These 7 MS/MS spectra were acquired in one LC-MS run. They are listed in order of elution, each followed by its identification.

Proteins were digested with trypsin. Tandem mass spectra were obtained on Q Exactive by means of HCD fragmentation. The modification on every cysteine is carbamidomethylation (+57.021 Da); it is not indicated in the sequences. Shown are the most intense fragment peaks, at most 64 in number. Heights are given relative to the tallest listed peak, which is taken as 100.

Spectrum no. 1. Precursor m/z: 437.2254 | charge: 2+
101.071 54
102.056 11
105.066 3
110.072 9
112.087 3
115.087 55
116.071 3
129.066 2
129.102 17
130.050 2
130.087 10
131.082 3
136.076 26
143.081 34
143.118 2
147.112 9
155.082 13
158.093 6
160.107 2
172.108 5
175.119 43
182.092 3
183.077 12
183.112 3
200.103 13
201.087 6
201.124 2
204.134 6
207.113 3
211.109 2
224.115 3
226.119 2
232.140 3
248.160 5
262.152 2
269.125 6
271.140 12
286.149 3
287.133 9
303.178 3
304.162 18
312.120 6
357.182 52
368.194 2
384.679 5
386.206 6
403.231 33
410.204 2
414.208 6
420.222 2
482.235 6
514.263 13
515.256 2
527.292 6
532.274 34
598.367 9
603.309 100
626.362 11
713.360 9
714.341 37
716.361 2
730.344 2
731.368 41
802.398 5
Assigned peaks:
* 175.119 = y1 +R
* 304.162 = y2 +E
* 403.231 = y3 +V
* 532.274 = y4 +E
* 603.309 = y5 +A
* 731.368 = y6 +Q
* 802.398 = y7 +A
* 143.081 = b2 +AA
* 271.140 = b3 +Q
* 158.093 = y1-NH3
* 286.149 = y2-H2O
* 287.133 = y2-NH3
* 386.206 = y3-NH3
* 514.263 = y4-H2O
* 713.360 = y6-H2O
* 714.341 = y6-NH3
* 357.182 = y6-H2O++
* 115.087 = a2
* 172.108 = internal AQ-CO
* 183.077 = internal AE-H2O
* 200.103 = internal AQ
* 201.087 = internal AE
* 101.071 = Q immonium
* 102.056 = E immonium
* 112.087 = R-NH3 immonium
Best candidate: AAQAEVER
Estimated confidence: 99%
Other candidates: none in contention
Monoisotopic mass: 872.4352 Da | Precursor mass error: +1.2 ppm | Cleavages seen: 7 of 7 | Order not shown by the fragments: none

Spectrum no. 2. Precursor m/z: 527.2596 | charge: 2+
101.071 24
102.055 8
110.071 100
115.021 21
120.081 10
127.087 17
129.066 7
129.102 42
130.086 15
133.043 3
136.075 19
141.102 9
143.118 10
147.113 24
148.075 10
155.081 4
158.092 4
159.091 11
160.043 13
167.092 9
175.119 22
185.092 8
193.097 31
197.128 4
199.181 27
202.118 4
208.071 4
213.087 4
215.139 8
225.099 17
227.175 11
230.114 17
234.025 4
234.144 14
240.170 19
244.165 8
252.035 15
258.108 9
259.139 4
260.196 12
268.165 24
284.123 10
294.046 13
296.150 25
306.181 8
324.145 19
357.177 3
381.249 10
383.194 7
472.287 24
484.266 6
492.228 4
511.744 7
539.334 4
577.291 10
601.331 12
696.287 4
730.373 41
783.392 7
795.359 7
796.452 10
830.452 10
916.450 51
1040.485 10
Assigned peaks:
* 175.119 = y1 +R
* 472.287 = y4 +PVT
* 601.331 = y5 +E
* 730.373 = y6 +E
* 916.450 = y7 +W
* 324.145 = b2 +HW
* 158.092 = y1-NH3
* 259.139 = y2-NH3
* 357.177 = y6-NH3++
* 296.150 = a2
* 102.055 = E immonium
* 110.071 = H immonium
* 159.091 = W immonium
Best candidate: HWEEPVTR
Estimated confidence: 99%
Other candidates: none in contention
Monoisotopic mass: 1052.5039 Da | Precursor mass error: +0.7 ppm | Cleavages seen: 5 of 7 | Order not shown by the fragments: P5-T7

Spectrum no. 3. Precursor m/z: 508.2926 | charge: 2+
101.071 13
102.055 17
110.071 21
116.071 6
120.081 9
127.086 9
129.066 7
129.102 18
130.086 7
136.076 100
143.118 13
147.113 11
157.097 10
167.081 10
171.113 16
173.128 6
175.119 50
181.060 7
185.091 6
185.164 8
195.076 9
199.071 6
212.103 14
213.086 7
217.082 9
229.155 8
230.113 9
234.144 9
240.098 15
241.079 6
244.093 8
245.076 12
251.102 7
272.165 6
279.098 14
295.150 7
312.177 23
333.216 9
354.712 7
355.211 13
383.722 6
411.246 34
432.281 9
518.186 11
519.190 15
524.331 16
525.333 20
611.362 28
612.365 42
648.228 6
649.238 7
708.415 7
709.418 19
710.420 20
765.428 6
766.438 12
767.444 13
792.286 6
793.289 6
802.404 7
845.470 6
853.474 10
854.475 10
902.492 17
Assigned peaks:
* 147.113 = y1 +K
* 234.144 = y2 +S
* 333.216 = y3 +V
* 432.281 = y4 +V
* 845.470 = y8
* 902.492 = y9 +G
* 171.113 = b2 +LG
* 129.102 = y1-H2O
* 130.086 = y1-NH3
* 143.118 = a2
* 101.071 = Q immonium
Best candidate: LGADQVVVSK
Estimated confidence: 90%
Other candidates: none in contention
Monoisotopic mass: 1014.5710 Da | Precursor mass error: -0.3 ppm | Cleavages seen: 6 of 9 | Order not shown by the fragments: A3-V6

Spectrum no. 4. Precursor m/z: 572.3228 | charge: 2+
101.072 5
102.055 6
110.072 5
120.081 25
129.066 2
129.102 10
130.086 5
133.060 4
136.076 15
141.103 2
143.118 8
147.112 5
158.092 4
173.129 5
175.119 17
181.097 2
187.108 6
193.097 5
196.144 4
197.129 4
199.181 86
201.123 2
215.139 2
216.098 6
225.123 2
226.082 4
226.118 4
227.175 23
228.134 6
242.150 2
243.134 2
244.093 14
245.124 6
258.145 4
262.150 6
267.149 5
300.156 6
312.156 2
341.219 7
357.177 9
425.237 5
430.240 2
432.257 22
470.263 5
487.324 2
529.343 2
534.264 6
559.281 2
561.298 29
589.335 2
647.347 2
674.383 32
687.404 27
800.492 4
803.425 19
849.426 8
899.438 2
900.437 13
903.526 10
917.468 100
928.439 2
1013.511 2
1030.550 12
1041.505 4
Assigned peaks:
* 175.119 = y1 +R
* 262.150 = y2 +S
* 432.257 = y4 +GI
* 561.298 = y5 +E
* 674.383 = y6 +I
* 803.425 = y7 +E
* 917.468 = y8 +N
* 1030.550 = y9 +I
* 227.175 = b2 +II
* 341.219 = b3 +N
* 470.263 = b4 +E
* 158.092 = y1-NH3
* 245.124 = y2-NH3
* 900.437 = y8-NH3
* 199.181 = a2
* 173.129 = internal IS-CO
* 201.123 = internal IS
* 215.139 = internal EI-CO
* 216.098 = internal NE-CO
* 225.123 = internal EI-H2O
* 226.082 = internal NE-H2O
* 228.134 = internal IN
* 243.134 = internal EI
* 244.093 = internal NE
* 258.145 = internal GIS
* 300.156 = internal IEG
* 357.177 = internal INE
* 102.055 = E immonium
Best candidate: IINEIEGISR
Estimated confidence: 99%
Other candidates: none in contention
Monoisotopic mass: 1142.6295 Da | Precursor mass error: +1.3 ppm | Cleavages seen: 8 of 9 | Order not shown by the fragments: G7-I8

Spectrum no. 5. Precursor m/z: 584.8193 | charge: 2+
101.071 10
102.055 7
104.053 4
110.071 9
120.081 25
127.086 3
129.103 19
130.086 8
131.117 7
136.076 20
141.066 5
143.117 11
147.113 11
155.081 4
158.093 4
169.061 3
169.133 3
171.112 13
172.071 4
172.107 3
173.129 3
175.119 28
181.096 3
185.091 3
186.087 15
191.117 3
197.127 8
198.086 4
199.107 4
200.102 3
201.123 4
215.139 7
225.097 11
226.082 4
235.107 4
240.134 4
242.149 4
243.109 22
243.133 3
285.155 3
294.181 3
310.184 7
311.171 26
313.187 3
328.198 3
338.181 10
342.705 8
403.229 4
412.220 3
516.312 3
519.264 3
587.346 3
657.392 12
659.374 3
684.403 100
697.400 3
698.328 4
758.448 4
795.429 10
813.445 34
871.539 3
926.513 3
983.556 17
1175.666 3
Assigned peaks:
* 175.119 = y1 +R
* 403.229 = y3 +LD
* 516.312 = y4 +L
* 587.346 = y5 +A
* 294.181 = y5++
* 684.403 = y6 +P
* 342.705 = y6++
* 813.445 = y7 +E
* 983.556 = y9 +GL
* 186.087 = b2 +AN
* 243.109 = b3 +G
* 795.429 = y7-H2O
* 169.061 = b2-NH3
* 225.097 = b3-H2O
* 226.082 = b3-NH3
* 338.181 = b4-H2O
* 158.093 = a2
* 143.117 = internal GL-CO
* 171.112 = internal GL
* 172.071 = internal NG
* 215.139 = internal LE-CO
* 243.133 = internal LE
* 285.155 = internal NGL
* 102.055 = E immonium
Best candidate: ANGLEPALLDR
Estimated confidence: 99%
Other candidates: none in contention
Monoisotopic mass: 1167.6248 Da | Precursor mass error: -0.6 ppm | Cleavages seen: 8 of 10 | Order not shown by the fragments: A1-N2, L9-D10

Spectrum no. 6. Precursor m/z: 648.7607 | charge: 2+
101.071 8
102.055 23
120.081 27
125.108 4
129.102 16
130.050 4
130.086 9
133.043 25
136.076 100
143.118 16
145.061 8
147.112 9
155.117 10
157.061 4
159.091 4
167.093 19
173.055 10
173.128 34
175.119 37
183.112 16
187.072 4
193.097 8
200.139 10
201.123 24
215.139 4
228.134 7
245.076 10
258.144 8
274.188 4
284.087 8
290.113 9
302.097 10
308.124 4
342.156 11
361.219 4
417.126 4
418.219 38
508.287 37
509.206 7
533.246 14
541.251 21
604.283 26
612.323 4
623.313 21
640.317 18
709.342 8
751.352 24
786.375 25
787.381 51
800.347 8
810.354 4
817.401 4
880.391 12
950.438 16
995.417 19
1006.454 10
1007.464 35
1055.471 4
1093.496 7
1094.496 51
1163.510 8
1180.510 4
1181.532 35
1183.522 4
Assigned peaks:
* 175.119 = y1 +R
* 418.219 = y3 +GW
* 533.246 = y4 +D
* 604.283 = y5 +A
* 751.352 = y6 +F
* 880.391 = y7 +E
* 995.417 = y8 +D
* 173.055 = b2 +DG
* 302.097 = b3 +E
* 417.126 = b4 +D
* 284.087 = b3-H2O
* 145.061 = a2
* 102.055 = E immonium
* 120.081 = F immonium
* 159.091 = W immonium
Best candidate: DGEDEFADGWR
Estimated confidence: 99%
Other candidates: none in contention
Monoisotopic mass: 1295.5055 Da | Precursor mass error: +1.1 ppm | Cleavages seen: 8 of 10 | Order not shown by the fragments: D1-G2, G9-W10
Likely also present: LSSGYYDFSVR (2+, m/z 647.31): b2 201.123, y2 274.188, y3 361.219, y4 508.287, y5 623.313, y6 786.375, y9 1093.496

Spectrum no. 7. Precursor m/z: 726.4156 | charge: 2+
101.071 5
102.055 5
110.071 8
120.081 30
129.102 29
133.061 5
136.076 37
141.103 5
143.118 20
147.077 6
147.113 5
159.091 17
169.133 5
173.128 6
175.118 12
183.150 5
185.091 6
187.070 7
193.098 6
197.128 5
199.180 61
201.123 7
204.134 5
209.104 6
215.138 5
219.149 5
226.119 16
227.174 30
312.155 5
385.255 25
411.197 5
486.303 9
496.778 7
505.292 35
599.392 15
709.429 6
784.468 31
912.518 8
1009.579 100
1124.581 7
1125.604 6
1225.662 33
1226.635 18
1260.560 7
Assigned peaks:
* 175.118 = y1 +R
* 385.255 = y3 +PL
* 486.303 = y4 +T
* 599.392 = y5 +L
* 784.468 = y7 +GQ
* 912.518 = y8 +Q
* 1009.579 = y9 +P
* 505.292 = y9++
* 1225.662 = y11 +TD
* 227.174 = b2 +LL
* 709.429 = y6-H2O
* 496.778 = y9-NH3++
* 199.180 = a2
* 197.128 = internal LT-H2O
* 215.138 = internal LT
* 226.119 = internal PQ
* 411.197 = internal PQGQ
* 101.071 = Q immonium
Best candidate: LLTDPQGQLTPLR
Estimated confidence: 99%
Other candidates: none in contention
Monoisotopic mass: 1450.8144 Da | Precursor mass error: +1.6 ppm | Cleavages seen: 8 of 12 | Order not shown by the fragments: T3-D4, G7-Q8, P11-L12